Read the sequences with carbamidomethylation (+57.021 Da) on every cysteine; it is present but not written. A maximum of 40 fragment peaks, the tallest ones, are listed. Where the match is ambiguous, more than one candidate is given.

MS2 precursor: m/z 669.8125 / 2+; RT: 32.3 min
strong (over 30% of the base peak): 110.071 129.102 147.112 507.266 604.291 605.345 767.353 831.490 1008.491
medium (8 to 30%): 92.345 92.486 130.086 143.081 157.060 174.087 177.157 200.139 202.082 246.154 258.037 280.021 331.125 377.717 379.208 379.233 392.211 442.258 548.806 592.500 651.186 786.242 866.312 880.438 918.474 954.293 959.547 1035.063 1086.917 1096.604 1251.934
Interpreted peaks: 129.102 -> y1-H2O | 130.086 -> y1-NH3 | 147.112 -> y1 | 174.087 -> a2 | 202.082 -> b2 | 331.125 -> b3 | 392.211 -> y4 | 604.291 -> y6 | 767.353 -> y7 | 880.438 -> y8 | 1008.491 -> y10
Likeliest peptide: NSEGALYPDGTSK [very high, 99%]
Modified residues: none; Molecular formula: C56H87N15O23; Monoisotopic mass: 1337.6099 Da; Share of listed intensity explained: 38%; Bonds covered: 7 of 12; Protein: ferroxidase (HEPH, A0A671X0A3); Protein positions: 137-149; Neutral mass: 1337.610 Da; Order taken from the database: N1-S2, G4-A5, P8-D9, G10-S12

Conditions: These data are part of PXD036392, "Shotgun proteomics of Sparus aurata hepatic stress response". Species of origin: Sparus aurata. Experimental condition: material: liver; trial: overcrowding; time: 54 days. Enzyme: trypsin. Instrument = Q Exactive.